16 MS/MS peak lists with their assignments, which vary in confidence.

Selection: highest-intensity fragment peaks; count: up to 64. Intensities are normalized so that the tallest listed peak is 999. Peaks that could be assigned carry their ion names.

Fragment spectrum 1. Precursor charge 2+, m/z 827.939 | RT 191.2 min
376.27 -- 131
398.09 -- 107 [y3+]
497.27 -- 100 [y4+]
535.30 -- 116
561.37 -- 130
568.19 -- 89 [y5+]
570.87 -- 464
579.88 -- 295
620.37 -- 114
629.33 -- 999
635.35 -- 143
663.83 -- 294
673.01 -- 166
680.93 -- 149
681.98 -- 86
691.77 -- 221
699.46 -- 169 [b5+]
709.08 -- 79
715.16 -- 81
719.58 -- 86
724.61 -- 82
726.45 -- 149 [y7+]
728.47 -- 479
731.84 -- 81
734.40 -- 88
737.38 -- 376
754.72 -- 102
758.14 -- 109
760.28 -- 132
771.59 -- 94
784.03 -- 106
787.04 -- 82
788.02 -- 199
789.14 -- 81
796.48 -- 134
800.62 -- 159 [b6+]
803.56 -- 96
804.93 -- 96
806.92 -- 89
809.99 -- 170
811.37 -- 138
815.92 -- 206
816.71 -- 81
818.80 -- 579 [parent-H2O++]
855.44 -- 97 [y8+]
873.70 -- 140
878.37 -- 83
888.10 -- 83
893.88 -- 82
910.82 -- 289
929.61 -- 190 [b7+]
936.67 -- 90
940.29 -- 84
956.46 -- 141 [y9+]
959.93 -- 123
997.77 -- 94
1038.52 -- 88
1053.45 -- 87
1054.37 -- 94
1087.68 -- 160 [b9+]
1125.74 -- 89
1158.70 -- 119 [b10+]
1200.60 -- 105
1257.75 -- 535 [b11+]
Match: (+229.16)-VVASLTEGTAVSEY
Certainty: fairly confident, 90%
Lower-ranked matches: none
Theoretical neutral mass: 1653.8664 Da | Order not shown by the fragments: V1-L5, G8-T9, S12-Y14

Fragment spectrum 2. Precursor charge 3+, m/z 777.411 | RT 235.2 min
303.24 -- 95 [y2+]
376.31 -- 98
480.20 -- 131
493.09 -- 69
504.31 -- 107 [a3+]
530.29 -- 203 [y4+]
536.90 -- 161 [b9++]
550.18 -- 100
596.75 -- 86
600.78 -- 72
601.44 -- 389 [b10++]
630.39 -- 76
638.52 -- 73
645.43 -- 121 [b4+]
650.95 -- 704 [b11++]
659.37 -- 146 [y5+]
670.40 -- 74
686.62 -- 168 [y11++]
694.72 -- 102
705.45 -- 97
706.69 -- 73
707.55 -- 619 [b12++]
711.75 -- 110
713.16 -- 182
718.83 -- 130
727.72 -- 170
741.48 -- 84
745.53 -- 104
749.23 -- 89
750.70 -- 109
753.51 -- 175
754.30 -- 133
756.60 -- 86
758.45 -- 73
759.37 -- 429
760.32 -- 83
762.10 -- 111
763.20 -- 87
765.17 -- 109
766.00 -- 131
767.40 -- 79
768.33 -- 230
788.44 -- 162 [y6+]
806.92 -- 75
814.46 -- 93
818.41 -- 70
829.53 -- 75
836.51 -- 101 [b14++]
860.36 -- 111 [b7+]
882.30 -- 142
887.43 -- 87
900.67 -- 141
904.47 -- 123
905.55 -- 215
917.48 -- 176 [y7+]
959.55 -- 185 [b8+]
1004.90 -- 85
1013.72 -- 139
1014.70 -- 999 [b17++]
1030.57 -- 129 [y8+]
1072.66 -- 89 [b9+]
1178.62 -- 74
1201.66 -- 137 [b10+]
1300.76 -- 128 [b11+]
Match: (+229.16)-AC(+57.02)AIGSAVLEVIEEENLQR
Certainty: confident, 99%
Lower-ranked matches: none
Theoretical neutral mass: 2329.2151 Da | Order not shown by the fragments: A1-I4, G5-A7, N16-L17, Q18-R19

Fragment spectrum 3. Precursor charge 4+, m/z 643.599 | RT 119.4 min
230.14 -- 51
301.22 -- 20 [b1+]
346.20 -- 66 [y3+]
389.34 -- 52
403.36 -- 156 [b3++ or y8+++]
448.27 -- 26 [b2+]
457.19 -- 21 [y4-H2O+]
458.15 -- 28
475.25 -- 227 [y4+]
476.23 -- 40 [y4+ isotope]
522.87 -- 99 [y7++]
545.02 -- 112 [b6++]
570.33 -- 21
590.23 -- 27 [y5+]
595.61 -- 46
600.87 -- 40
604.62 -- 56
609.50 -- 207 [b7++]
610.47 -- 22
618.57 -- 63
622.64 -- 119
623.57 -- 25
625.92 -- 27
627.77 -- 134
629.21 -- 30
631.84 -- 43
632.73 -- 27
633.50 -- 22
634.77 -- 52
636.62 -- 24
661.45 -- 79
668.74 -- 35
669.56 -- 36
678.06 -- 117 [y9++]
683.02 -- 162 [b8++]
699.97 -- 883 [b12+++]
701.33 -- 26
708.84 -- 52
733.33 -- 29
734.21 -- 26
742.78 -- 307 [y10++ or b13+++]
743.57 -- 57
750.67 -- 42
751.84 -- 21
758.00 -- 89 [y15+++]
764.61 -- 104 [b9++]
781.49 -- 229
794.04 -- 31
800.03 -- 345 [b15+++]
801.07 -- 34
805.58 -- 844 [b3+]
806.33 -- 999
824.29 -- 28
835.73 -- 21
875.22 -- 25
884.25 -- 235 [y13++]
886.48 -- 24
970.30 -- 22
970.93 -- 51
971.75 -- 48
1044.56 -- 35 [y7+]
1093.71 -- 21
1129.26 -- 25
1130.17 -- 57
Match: (+229.16)-AFK(+229.16)PGEEFYPK(+229.16)DENGR
Certainty: confident, 99%
Lower-ranked matches: none
Theoretical neutral mass: 2570.3738 Da | Order not shown by the fragments: P4-E6, P10-K11, N14-G15

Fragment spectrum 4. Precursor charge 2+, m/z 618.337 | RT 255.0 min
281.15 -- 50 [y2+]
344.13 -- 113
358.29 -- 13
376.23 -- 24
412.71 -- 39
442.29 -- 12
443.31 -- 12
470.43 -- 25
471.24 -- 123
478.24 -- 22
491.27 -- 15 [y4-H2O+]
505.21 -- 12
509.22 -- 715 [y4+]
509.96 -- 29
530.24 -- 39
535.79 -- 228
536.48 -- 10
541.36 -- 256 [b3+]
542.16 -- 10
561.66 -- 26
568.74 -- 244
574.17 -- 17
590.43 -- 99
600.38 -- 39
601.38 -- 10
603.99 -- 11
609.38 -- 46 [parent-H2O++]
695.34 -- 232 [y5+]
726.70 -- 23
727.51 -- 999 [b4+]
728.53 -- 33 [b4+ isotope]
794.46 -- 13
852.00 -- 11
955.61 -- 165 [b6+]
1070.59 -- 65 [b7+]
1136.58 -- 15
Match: (+229.16)-VLVWPMDF
Certainty: confident, 99%
Lower-ranked matches: none
Theoretical neutral mass: 1234.6623 Da | Order not shown by the fragments: V1-V3, P5-M6

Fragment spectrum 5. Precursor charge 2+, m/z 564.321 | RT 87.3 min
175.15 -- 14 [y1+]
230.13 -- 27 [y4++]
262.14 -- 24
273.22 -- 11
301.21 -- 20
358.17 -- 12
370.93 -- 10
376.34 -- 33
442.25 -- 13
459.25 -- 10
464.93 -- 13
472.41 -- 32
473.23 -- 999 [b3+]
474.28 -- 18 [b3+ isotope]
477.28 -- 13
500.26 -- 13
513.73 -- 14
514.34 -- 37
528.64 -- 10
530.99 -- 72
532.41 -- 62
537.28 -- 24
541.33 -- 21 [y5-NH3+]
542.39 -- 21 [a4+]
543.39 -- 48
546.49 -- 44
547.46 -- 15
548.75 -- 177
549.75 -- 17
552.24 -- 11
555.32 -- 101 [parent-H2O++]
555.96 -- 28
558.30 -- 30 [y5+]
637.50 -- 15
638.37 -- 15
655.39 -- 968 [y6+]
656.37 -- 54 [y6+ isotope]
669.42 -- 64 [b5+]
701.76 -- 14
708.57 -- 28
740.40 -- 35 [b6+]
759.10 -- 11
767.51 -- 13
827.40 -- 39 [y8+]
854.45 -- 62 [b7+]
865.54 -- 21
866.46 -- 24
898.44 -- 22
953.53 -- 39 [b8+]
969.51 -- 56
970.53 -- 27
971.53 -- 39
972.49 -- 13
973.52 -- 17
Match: (+229.16)-AGDPVANVR
Certainty: confident, 99%
Lower-ranked matches: none
Theoretical neutral mass: 1126.6298 Da | Order not shown by the fragments: G2-D3

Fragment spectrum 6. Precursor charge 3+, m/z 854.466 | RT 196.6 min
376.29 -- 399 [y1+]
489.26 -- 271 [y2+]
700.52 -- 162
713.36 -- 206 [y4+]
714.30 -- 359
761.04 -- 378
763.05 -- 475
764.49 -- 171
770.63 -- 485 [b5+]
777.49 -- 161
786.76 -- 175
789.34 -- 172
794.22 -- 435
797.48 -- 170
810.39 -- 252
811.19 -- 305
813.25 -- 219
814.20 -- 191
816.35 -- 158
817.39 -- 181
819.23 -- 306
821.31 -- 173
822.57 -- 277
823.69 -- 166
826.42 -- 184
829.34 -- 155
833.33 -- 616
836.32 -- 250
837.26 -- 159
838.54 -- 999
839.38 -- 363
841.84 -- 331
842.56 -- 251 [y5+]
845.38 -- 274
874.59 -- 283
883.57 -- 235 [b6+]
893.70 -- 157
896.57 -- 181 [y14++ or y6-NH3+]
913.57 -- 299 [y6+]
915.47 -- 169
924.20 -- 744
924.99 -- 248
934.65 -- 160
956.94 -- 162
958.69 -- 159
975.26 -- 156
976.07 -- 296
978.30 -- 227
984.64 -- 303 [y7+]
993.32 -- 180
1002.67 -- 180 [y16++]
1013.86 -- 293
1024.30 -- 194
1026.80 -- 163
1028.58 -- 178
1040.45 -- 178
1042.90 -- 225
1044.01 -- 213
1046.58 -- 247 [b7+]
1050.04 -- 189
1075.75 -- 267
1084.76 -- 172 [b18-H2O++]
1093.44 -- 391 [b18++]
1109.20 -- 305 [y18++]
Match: (+229.16)-N(+0.98)NVLVLYSESEVAAESHLK(+229.16)
Certainty: tentative, 60%
Lower-ranked matches: (+229.16)-NN(+0.98)VLVLYSESEVAAESHLK(+229.16), doubtful, 35%
The site of the modification is ambiguous.

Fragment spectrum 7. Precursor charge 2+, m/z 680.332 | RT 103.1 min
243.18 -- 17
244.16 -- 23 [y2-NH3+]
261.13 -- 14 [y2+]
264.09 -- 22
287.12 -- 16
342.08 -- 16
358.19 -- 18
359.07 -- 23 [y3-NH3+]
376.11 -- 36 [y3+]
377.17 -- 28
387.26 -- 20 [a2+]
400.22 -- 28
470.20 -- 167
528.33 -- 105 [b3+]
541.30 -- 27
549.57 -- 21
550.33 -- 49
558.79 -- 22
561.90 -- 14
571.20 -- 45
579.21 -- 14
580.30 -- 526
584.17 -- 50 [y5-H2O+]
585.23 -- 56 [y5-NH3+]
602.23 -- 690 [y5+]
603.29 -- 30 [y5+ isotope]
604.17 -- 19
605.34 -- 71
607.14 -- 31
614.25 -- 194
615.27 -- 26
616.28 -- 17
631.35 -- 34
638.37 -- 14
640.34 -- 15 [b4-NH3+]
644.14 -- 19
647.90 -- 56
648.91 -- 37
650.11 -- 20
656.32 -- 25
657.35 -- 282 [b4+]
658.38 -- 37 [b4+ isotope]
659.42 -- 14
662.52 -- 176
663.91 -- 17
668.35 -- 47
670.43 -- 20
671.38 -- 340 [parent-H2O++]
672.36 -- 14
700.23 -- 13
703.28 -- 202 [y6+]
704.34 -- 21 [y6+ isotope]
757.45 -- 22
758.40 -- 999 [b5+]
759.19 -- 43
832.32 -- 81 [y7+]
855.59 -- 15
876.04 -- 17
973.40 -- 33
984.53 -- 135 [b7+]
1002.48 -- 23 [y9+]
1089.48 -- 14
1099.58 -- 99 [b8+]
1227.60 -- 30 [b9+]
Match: (+229.16)-QGIETPEDQN
Certainty: confident, 99%
Lower-ranked matches: none
Theoretical neutral mass: 1358.6517 Da | Order not shown by the fragments: G2-I3, P6-E7

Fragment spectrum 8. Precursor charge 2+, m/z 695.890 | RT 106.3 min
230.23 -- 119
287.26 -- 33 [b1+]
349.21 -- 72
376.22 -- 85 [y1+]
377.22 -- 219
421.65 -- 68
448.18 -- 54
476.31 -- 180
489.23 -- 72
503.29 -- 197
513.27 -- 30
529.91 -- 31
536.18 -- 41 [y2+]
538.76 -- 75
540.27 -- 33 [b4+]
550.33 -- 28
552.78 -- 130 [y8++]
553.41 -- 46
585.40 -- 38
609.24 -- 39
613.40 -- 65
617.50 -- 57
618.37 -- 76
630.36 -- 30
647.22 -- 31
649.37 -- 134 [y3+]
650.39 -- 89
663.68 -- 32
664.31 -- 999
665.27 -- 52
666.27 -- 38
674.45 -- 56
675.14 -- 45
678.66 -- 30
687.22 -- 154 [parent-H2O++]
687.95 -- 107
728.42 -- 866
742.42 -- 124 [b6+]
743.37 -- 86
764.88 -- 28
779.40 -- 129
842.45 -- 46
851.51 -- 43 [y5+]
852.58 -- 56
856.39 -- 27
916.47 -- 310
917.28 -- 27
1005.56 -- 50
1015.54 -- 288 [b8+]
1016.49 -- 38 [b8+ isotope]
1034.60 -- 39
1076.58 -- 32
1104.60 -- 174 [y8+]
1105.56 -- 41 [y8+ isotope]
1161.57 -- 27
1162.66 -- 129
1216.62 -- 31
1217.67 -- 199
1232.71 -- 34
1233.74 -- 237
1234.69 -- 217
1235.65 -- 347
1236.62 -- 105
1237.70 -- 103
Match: (+229.16)-GPGVSDIC(+57.02)K(+229.16)
Certainty: fairly confident, 85%
Lower-ranked matches: none
Theoretical neutral mass: 1389.7692 Da | Order not shown by the fragments: P2-V4, S5-D6

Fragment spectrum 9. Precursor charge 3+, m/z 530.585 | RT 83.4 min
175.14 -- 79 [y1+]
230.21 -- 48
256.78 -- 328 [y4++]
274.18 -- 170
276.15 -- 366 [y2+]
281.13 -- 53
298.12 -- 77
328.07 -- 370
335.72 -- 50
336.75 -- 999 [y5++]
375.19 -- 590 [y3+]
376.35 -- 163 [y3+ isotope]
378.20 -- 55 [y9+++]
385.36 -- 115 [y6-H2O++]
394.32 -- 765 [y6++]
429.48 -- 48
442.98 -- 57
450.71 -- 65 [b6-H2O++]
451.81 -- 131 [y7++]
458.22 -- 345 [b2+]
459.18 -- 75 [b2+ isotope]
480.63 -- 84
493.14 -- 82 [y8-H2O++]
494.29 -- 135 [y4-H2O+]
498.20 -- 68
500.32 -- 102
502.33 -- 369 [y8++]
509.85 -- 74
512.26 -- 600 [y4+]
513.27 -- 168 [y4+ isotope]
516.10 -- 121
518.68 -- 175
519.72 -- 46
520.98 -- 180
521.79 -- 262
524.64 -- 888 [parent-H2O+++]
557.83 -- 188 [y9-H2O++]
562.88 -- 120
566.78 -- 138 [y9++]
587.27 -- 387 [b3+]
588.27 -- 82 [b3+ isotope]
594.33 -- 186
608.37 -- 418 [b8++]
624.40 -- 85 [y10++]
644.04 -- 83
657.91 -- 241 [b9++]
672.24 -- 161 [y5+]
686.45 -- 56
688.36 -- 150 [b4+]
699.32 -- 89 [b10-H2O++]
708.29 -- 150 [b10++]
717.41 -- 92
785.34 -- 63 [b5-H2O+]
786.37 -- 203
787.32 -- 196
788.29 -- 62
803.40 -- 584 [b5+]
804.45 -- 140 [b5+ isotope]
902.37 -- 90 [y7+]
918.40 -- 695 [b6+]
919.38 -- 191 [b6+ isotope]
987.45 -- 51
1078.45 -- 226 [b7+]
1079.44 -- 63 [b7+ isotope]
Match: (+229.16)-LDETDDC(+57.02)HVTR
Certainty: confident, 99%
Lower-ranked matches: none
Theoretical neutral mass: 1588.7354 Da | Order not shown by the fragments: none

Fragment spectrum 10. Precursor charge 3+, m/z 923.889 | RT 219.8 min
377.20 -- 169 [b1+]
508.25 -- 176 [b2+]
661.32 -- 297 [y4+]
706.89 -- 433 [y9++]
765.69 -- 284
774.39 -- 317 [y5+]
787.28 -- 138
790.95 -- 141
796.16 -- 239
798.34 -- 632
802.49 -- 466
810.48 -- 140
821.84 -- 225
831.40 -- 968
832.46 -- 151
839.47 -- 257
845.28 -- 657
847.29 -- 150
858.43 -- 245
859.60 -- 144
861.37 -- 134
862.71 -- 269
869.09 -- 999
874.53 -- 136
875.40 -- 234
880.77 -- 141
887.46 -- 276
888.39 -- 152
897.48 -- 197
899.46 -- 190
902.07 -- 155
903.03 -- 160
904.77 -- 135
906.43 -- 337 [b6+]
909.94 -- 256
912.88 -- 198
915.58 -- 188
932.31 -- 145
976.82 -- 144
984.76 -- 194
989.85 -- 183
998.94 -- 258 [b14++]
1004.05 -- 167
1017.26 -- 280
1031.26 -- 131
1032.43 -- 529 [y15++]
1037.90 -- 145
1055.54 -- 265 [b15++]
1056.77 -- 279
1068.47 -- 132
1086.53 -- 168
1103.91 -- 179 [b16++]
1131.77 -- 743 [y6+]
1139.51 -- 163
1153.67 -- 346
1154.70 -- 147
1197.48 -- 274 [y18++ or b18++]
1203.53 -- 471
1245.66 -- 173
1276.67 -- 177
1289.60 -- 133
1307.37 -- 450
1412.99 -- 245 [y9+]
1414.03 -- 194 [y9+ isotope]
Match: (+229.16)-FMPTAEPLQLPAIK(+229.16)LPTSK(+229.16)
Certainty: confident, 99%
Lower-ranked matches: none
Theoretical neutral mass: 2768.6483 Da | Order not shown by the fragments: P3-T4, A5-E6, P7-L10, P11-I13, T17-K19

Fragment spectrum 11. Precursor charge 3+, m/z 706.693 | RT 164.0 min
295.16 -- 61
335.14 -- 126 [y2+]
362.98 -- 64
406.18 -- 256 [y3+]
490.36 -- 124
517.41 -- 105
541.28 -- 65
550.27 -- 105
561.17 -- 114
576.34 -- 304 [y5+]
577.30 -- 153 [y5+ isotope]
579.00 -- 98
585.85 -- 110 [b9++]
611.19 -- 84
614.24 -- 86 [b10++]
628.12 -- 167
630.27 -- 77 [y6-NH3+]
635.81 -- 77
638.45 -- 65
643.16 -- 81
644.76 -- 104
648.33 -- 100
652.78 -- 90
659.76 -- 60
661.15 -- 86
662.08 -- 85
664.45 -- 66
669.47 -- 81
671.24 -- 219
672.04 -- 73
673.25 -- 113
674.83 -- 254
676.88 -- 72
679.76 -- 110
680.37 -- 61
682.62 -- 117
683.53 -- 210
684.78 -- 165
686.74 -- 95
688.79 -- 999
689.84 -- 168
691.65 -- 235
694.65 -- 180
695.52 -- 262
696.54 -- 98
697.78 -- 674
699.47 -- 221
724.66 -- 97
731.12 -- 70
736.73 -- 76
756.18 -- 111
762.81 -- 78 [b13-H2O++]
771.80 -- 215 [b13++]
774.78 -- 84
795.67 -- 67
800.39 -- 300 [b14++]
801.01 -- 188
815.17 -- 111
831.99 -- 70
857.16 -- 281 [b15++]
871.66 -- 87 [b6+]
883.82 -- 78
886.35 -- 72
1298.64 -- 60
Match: (+229.16)-LQATLDVEAGDEAGLAC(+57.02)R
Certainty: fairly confident, 90%
Lower-ranked matches: none
Theoretical neutral mass: 2117.0626 Da | Order not shown by the fragments: L1-D6, V7-A9, D11-A13, C17-R18

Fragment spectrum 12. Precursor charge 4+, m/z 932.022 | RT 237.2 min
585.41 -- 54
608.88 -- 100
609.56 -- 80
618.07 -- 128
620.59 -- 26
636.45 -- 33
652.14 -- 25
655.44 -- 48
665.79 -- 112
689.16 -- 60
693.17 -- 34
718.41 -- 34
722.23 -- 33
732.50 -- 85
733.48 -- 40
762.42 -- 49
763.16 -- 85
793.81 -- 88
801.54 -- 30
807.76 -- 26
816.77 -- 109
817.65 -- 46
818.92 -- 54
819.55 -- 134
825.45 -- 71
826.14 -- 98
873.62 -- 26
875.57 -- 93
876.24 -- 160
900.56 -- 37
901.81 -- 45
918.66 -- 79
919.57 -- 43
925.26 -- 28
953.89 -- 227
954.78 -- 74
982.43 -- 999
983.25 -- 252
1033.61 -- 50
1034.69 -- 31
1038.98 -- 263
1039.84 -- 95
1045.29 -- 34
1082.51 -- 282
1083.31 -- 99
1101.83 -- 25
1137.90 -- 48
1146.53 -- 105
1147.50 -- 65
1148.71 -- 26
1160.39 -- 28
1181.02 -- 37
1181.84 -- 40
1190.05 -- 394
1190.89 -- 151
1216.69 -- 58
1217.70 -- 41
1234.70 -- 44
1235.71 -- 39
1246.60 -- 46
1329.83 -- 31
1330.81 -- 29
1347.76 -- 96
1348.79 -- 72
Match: not identified

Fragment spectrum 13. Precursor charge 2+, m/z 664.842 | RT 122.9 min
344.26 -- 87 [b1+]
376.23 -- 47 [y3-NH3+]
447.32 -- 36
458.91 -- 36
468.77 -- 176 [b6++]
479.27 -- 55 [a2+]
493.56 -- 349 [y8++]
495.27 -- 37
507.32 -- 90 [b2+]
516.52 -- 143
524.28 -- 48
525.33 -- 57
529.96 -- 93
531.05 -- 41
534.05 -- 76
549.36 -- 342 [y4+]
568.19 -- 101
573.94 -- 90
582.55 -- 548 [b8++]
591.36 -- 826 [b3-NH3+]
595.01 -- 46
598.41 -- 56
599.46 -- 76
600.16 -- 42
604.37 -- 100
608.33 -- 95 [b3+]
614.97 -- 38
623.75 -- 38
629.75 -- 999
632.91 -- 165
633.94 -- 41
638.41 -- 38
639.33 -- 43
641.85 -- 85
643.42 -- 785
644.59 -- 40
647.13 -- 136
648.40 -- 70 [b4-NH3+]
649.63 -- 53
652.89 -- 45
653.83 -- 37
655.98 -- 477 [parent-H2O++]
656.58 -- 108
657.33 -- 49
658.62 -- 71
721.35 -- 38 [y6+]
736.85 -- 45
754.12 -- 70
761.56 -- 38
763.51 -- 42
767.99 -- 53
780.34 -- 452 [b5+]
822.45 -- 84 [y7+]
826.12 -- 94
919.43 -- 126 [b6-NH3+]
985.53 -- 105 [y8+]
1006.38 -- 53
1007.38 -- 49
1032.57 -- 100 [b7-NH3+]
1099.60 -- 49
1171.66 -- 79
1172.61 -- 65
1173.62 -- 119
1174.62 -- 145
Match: (+229.16)-NYTGDRLNF
Certainty: confident, 99%
Lower-ranked matches: none
Theoretical neutral mass: 1327.6724 Da | Order not shown by the fragments: G4-D5, L7-N8

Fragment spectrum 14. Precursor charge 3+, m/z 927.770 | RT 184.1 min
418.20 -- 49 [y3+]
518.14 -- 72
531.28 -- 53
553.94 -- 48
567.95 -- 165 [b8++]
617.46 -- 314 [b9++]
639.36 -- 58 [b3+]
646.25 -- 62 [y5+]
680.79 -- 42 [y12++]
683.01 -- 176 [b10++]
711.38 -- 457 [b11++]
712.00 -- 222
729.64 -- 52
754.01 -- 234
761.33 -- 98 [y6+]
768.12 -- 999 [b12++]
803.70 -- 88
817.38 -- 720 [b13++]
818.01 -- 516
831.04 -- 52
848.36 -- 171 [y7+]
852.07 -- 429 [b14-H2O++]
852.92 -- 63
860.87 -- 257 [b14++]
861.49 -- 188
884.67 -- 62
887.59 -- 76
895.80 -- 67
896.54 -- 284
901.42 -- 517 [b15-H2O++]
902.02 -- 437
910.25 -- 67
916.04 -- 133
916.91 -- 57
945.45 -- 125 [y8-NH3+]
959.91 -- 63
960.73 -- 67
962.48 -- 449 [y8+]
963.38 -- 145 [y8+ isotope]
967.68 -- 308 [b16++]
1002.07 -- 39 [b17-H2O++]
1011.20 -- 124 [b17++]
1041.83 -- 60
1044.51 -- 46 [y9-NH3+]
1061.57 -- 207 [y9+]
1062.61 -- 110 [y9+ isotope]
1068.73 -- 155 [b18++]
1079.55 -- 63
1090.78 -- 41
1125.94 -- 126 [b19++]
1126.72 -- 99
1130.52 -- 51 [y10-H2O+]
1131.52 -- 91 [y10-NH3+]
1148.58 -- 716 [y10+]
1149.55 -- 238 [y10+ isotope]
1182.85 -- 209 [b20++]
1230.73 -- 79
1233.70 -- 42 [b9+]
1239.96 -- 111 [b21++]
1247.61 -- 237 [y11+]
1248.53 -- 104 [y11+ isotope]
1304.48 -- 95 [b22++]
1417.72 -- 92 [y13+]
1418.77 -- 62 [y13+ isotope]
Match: (+229.16)-YMN(+0.98)GHSDVVMGLVSVNSDDLNER
Certainty: fairly confident, 95%
Lower-ranked matches: none
Theoretical neutral mass: 2780.2948 Da | Order not shown by the fragments: Y1-N3, G4-V8

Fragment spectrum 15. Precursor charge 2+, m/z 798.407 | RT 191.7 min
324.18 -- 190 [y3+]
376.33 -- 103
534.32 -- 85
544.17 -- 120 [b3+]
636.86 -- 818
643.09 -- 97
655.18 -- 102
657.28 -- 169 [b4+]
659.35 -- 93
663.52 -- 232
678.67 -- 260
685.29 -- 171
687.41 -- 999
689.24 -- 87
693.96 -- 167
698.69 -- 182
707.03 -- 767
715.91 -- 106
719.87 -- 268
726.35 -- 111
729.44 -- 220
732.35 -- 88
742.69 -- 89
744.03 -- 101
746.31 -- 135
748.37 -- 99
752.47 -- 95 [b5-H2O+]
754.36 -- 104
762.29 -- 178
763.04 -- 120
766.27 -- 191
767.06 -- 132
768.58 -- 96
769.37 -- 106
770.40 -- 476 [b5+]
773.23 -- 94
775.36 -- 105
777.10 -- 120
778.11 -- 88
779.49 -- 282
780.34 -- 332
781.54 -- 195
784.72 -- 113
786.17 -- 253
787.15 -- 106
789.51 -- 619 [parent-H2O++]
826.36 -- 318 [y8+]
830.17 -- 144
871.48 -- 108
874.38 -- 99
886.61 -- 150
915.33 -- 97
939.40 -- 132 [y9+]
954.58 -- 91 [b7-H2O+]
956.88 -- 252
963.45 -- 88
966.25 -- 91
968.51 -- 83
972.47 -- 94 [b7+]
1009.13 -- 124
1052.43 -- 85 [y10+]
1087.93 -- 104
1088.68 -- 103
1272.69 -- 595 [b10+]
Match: (+229.16)-GQELLSDSNVTGF
Certainty: fairly confident, 85%
Lower-ranked matches: none
Theoretical neutral mass: 1594.8042 Da | Order not shown by the fragments: G1-E3, S6-D7, S8-V10, T11-F13

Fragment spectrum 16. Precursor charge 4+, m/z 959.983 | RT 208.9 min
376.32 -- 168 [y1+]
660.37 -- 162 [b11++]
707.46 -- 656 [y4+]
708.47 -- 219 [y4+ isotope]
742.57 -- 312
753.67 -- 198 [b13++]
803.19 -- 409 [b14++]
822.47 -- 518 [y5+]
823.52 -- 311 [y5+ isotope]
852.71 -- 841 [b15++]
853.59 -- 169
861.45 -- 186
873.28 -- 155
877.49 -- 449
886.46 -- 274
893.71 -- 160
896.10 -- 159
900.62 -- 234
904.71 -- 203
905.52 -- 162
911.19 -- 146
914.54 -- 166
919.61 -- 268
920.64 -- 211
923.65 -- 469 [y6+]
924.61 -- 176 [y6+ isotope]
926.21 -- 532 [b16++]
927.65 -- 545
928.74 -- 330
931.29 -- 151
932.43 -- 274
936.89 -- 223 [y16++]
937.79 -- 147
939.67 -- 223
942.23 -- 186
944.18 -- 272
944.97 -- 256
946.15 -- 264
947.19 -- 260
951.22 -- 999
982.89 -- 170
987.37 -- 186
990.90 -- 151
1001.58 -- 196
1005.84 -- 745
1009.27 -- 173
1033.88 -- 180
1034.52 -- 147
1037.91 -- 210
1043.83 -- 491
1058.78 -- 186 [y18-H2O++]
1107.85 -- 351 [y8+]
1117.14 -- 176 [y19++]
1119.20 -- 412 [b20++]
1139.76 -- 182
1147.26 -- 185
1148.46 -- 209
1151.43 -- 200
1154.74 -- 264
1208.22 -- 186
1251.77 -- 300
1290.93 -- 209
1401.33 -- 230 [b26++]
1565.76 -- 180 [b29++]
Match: (+229.16)-GYSFGHPSSVAGEVVFN(+0.98)TGLGGYSEALTDPAYK(+229.16)
Certainty: doubtful, 30%
Lower-ranked matches: (+229.16)-GYSFGHPSSVAGEVVFNTGLGGYSEALTDPAYK(+229.16) picked at isotope +1, doubtful, 20%
Deamidation and a 13C precursor both add about 1 Da.

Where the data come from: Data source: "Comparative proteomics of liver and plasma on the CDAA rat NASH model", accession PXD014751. Organism of origin: Rattus norvegicus. Sample conditions: strain: Han Wistar (RjHan:WI); time: 12 weeks on diet; diet: CDAA and CSAA animals mixed in one TMT plex. The digest was prepared with trypsin. MS2 spectra: CID, acquired on Orbitrap Fusion Lumos. Low-resolution MS/MS; allow 0.5 m/z on fragment masses.